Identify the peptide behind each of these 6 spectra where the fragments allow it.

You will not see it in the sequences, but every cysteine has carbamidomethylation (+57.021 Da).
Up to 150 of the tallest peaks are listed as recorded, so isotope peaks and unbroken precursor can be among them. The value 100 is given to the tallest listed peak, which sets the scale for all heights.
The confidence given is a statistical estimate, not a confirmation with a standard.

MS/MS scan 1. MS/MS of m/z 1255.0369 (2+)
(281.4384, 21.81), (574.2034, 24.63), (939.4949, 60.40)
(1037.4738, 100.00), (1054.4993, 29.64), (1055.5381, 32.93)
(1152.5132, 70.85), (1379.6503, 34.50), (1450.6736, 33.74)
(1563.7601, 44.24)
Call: DEDDVDQELANIDPTWIES(ph)PK (85%) / something else (15%)
Fragment assignments: 574.2034: b5+, 939.4949: y8-H3PO4+, 1037.4738: y8+, 1152.5132: y9+, 1379.6503: y11+, 1450.6736: y12+, 1563.7601: y13+

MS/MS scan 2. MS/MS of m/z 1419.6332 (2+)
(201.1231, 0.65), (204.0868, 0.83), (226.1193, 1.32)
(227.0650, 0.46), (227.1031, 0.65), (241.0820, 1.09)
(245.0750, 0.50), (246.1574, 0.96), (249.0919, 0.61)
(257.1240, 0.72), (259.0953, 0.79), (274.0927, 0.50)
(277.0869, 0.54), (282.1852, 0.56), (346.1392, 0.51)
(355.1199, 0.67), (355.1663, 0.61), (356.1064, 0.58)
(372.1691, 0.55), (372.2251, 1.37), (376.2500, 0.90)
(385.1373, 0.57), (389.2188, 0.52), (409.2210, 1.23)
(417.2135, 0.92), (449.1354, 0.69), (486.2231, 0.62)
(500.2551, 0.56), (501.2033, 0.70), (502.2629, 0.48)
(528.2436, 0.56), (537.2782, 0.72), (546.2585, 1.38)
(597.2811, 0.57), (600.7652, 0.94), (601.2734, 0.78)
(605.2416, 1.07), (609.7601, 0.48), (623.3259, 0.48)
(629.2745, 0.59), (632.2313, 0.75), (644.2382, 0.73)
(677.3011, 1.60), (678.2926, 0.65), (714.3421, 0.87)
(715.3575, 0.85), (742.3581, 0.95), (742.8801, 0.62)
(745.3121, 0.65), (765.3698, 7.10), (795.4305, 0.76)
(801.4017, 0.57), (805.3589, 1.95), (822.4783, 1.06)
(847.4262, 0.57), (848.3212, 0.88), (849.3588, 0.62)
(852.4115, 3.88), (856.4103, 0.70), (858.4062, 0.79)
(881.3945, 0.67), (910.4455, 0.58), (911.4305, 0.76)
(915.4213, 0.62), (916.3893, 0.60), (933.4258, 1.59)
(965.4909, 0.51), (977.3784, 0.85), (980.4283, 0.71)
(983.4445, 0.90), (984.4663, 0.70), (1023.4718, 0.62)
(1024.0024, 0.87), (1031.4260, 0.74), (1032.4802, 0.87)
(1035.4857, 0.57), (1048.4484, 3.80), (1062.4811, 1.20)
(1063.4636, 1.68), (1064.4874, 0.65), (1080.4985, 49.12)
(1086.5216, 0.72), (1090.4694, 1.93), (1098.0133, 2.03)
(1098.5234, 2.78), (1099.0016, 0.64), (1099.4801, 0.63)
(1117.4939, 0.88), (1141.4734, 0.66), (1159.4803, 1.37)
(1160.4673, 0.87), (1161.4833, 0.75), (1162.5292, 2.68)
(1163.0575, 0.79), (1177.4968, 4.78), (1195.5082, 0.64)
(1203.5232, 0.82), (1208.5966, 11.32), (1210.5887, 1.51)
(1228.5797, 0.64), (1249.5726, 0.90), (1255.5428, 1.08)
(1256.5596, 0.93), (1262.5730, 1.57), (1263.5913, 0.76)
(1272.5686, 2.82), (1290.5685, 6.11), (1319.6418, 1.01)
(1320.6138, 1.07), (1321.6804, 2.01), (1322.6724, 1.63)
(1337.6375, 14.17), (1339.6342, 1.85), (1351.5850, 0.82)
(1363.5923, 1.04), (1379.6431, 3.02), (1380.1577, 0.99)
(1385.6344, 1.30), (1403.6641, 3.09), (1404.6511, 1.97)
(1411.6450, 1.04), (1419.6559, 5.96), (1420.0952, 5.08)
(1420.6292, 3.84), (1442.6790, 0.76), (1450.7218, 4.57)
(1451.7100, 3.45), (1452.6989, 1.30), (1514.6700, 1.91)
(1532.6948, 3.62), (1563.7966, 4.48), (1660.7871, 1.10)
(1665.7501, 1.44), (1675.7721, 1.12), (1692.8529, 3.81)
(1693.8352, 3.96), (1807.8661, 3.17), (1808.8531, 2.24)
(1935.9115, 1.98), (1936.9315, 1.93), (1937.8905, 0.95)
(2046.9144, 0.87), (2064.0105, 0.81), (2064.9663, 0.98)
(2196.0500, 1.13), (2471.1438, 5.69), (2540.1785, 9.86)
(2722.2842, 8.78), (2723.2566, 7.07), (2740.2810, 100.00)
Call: SLS(ph)FEMQQDELIEKPMSPMQYAR (60%) / S(ph)LSFEMQQDELIEKPMSPMQYAR (40%)
Fragment assignments, taking the likeliest candidate: 201.1231: b2+, 227.0650: internal DE-H2O, 245.0750: internal DE, 246.1574: y2+, 257.1240: internal QQ, 409.2210: y3+, 417.2135: b4-H3PO4+, 486.2231: internal QDEL, 537.2782: y4+, 546.2585: b5-H3PO4+, 644.2382: b5+, 677.3011: b6-H3PO4+, 765.3698: y6+, 805.3589: b7-H3PO4+, 852.4115: y7+, 933.4258: b8-H3PO4+, 983.4445: y8+, 1024.0024: y17-NH3++, 1032.4802: y17++, 1048.4484: b9-H3PO4+, 1062.4811: y9-H2O+, 1063.4636: y9-NH3+, 1080.4985: y9+, 1098.0133: y18++, 1098.5234: y18++ isotope, 1162.5292: y19++, 1177.4968: b10-H3PO4+, 1208.5966: y10+, 1290.5685: b11-H3PO4+, 1319.6418: y11-H2O+, 1320.6138: y11-NH3+, 1337.6375: y11+, 1403.6641: b12-H3PO4+, 1450.7218: y12+, 1532.6948: b13-H3PO4+, 1563.7966: y13+, 1660.7871: b14-H3PO4+, 1692.8529: y14+, 1807.8661: y15+, 1935.9115: y16+, 2064.0105: y17+, 2471.1438: y20+, 2540.1785: y21-H3PO4+

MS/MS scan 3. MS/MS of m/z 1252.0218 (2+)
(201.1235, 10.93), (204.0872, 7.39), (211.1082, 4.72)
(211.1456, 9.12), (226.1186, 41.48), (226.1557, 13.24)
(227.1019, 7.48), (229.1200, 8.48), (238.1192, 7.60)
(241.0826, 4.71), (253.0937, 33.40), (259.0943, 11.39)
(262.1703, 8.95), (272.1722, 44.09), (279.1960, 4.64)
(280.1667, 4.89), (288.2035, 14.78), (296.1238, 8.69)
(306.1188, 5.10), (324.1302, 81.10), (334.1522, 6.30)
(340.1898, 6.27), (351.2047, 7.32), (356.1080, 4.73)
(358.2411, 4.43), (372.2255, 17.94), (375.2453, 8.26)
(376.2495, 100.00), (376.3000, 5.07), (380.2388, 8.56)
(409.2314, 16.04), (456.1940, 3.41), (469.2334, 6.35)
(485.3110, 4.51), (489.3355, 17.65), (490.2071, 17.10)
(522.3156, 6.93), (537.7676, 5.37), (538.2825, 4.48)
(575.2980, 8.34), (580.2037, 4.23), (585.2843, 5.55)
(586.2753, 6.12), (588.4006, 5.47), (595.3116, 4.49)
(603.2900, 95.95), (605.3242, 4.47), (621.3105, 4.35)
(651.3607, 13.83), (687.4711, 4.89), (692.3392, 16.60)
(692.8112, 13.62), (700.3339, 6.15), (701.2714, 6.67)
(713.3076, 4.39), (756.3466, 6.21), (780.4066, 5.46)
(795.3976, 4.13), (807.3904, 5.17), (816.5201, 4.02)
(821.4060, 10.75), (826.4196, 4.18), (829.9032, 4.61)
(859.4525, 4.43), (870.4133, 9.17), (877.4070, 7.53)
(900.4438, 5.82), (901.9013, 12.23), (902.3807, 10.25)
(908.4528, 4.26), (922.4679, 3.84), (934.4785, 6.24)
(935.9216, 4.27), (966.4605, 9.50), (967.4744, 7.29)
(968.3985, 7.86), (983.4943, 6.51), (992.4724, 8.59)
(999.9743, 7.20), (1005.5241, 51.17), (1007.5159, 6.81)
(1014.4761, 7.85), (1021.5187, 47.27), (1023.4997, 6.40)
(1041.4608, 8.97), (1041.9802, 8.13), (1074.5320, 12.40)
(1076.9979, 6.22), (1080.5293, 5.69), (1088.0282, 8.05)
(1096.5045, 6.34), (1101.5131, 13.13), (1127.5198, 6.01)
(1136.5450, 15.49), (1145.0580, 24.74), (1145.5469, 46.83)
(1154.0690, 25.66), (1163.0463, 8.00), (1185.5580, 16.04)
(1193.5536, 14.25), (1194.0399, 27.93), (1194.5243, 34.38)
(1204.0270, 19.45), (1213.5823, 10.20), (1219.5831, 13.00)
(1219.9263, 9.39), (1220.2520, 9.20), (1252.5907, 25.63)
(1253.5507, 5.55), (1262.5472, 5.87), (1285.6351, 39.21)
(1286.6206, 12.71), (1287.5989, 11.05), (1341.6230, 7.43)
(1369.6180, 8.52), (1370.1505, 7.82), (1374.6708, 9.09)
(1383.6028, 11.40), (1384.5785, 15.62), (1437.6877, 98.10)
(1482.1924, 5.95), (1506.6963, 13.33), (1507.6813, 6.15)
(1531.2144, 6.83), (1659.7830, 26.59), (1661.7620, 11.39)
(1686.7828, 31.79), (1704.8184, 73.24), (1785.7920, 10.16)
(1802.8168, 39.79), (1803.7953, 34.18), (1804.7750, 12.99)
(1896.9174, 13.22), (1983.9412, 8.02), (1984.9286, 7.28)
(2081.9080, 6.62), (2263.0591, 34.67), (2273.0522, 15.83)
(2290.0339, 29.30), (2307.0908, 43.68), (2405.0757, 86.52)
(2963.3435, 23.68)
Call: DHAPS(ph)IPTS(ph)PFGDSLESSTELR (95%)
Fragment assignments: 253.0937: b2+, 288.2035: y2+, 306.1188: b3-H2O+, 324.1302: b3+, 490.2071: b5-H3PO4+, 603.2900: b6-H3PO4+, 605.3242: y5+, 700.3339: b7-H3PO4+, 701.2714: b6+, 821.4060: y7+, 901.9013: y16++, 934.4785: y8+, 968.3985: b9-H3PO4+, 1021.5187: y9+, 1041.4608: y19-H3PO4++, 1076.9979: y20-H3PO4++, 1136.5450: y10+, 1145.5469: y21-H3PO4++, 1193.5536: y11+, 1194.5243: y21++, 1384.5785: b13-H3PO4+, 1437.6877: y13+, 1506.6963: y14-H3PO4+, 1704.8184: y16-H3PO4+, 1785.7920: y16-NH3+, 1802.8168: y16+, 2081.9080: y19-H3PO4+, 2290.0339: y21-H3PO4+

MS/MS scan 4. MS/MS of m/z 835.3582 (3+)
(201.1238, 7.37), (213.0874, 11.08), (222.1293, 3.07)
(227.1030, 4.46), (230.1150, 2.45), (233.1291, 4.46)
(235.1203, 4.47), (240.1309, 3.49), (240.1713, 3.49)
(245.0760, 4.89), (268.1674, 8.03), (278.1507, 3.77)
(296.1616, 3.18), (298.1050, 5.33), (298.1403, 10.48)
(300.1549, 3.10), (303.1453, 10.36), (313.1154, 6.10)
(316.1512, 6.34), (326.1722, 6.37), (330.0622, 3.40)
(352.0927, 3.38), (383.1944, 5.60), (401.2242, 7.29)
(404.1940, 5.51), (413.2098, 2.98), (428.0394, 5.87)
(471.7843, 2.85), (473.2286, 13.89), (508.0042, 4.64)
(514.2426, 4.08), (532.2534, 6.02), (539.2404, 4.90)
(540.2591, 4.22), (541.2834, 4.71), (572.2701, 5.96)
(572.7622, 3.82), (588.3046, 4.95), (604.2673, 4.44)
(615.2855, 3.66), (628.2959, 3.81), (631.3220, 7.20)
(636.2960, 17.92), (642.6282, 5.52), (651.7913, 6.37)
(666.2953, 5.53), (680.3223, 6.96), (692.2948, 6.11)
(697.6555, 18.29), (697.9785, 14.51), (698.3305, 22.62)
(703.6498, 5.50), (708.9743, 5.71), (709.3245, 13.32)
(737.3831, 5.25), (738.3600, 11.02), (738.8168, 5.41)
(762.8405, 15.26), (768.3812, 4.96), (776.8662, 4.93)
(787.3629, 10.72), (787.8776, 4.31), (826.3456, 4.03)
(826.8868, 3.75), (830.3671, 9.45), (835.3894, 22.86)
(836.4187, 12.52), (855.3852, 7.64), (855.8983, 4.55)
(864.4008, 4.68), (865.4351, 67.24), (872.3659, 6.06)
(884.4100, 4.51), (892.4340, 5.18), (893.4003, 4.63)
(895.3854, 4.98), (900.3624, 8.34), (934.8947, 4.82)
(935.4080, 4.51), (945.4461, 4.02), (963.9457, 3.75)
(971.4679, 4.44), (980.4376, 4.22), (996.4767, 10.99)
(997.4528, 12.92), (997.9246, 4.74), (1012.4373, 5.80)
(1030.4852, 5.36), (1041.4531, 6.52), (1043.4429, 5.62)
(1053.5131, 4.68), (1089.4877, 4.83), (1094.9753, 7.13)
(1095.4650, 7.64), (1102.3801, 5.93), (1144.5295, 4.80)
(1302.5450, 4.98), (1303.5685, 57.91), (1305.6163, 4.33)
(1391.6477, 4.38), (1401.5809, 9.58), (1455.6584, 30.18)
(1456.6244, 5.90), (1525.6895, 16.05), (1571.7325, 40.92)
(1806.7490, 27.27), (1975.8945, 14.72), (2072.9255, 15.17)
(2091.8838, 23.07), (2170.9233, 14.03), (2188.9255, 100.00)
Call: LSDPPTSPSS(ph)PSQM(ox)MPHVQTHF (95%)
Fragment assignments: 201.1238: b2+, 213.0874: internal DP, 230.1150: internal QT, 235.1203: internal PH, 278.1507: internal PPT-H2O, 296.1616: internal PPT, 298.1403: b3-H2O+, 303.1453: y2+, 316.1512: b3+, 352.0927: internal PSS(ph), 383.1944: internal PPTS, 404.1940: y3+, 514.2426: y4-H2O+, 532.2534: y4+, 631.3220: y5+, 680.3223: b7-H2O+, 762.8405: y13-H3PO4++, 768.3812: y6+, 865.4351: y7+, 996.4767: y8+, 997.4528: y18-H3PO4++, 1094.9753: y19++, 1455.6584: y12+, 1806.7490: y15+, 2091.8838: y18+, 2170.9233: y19-H2O+, 2188.9255: y19+

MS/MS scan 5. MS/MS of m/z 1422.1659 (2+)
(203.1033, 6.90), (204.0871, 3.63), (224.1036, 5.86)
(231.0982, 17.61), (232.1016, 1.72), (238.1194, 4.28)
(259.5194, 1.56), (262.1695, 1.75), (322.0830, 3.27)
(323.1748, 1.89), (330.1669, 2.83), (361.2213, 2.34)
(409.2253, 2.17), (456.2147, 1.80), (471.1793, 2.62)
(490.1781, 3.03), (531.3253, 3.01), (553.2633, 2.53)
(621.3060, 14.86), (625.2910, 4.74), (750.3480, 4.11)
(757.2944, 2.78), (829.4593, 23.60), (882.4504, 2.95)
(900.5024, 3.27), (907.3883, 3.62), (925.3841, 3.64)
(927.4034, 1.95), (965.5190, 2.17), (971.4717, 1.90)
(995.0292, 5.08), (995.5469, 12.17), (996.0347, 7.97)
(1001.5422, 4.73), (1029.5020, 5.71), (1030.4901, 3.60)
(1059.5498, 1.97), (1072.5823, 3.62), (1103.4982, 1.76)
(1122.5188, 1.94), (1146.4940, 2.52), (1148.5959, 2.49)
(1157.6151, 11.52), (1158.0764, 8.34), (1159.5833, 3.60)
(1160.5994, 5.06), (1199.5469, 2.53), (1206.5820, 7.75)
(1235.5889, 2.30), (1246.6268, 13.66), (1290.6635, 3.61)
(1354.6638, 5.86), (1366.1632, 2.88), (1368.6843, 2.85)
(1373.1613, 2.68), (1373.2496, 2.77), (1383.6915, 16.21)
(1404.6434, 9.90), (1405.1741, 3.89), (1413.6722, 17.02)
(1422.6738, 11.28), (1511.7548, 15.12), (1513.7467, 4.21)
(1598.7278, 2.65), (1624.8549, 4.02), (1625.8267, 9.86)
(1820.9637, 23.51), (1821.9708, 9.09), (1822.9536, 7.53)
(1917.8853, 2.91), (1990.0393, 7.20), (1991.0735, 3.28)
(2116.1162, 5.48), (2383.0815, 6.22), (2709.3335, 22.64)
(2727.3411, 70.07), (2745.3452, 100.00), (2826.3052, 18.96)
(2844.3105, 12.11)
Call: ESSEPTGS(ph)PAPVIQHSSATAPSNGLSVR (50%) / ESS(ph)EPTGSPAPVIQHSSATAPSNGLSVR (25%) / ES(ph)SEPTGSPAPVIQHSSATAPSNGLSVR (5%) / ESSEPT(ph)GSPAPVIQHSSATAPSNGLSVR (5%)
Fragment assignments, taking the likeliest candidate: 322.0830: internal GS(ph)P, 361.2213: y3+, 531.3253: y5+, 750.3480: b15-H3PO4++, 757.2944: b8-H3PO4+, 829.4593: y8+, 900.5024: y9+, 925.3841: b10-H3PO4+, 995.0292: y20++, 1001.5422: y10+, 1072.5823: y11+, 1246.6268: y13+, 1373.1613: p-H3PO4++, 1383.6915: y14+, 1413.6722: p-NH3++, 1511.7548: y15+, 1624.8549: y16+, 1820.9637: y18+, 1821.9708: y18+ isotope

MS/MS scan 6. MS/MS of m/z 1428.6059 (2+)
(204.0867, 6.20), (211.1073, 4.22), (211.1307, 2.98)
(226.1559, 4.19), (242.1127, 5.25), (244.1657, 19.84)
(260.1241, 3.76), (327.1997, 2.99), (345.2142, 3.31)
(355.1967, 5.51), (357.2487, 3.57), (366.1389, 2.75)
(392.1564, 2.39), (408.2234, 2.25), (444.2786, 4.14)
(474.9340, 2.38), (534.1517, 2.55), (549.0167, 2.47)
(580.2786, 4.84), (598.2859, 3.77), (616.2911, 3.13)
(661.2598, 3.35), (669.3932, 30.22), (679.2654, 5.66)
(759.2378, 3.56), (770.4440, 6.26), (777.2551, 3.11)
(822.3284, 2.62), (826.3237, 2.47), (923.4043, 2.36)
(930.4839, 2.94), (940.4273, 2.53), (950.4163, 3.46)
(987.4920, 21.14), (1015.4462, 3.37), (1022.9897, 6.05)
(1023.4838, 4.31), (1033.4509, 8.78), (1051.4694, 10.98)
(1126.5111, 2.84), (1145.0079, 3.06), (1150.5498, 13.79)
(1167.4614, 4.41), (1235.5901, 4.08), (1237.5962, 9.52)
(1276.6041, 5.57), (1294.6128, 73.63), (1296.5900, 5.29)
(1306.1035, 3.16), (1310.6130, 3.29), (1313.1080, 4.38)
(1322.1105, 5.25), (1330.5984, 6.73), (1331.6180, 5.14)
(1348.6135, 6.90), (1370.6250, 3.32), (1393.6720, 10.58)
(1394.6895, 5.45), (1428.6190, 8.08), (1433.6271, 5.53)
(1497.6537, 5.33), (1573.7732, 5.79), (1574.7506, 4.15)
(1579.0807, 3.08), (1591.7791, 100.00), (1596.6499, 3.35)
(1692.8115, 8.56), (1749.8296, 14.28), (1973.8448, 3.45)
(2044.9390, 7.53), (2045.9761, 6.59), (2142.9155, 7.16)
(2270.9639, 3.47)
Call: TASISSS(ph)PS(ph)EGTPTVGSYGCTPQSLPK (50%) / TASIS(ph)SSPS(ph)EGTPTVGSYGCTPQSLPK (20%) / TASISS(ph)SPS(ph)EGTPTVGSYGCTPQSLPK (20%)
Fragment assignments, taking the likeliest candidate: 226.1559: y2-H2O+, 242.1127: b3-H2O+, 244.1657: y2+, 260.1241: b3+, 355.1967: b4-H2O+, 357.2487: y3+, 444.2786: y4+, 616.2911: b7-H3PO4+, 669.3932: y6+, 770.4440: y7+, 930.4839: y8+, 987.4920: y9+, 1022.9897: y20-H3PO4++, 1023.4838: y20-H3PO4++ isotope, 1150.5498: y10+, 1167.4614: b12-H3PO4+, 1237.5962: y11+, 1276.6041: y12-H2O+, 1294.6128: y12+, 1393.6720: y13+, 1573.7732: y15-H2O+, 1574.7506: y15-NH3+, 1591.7791: y15+, 1692.8115: y16+, 1749.8296: y17+, 2044.9390: y20-H3PO4+, 2142.9155: y20+

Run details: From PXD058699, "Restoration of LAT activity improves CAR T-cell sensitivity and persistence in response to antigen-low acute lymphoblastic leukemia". The sample is from Homo sapiens. The peptides come from proteins digested with trypsin. Instrument | Q Exactive HF-X. Note that fragments of known charge are reported as if singly charged.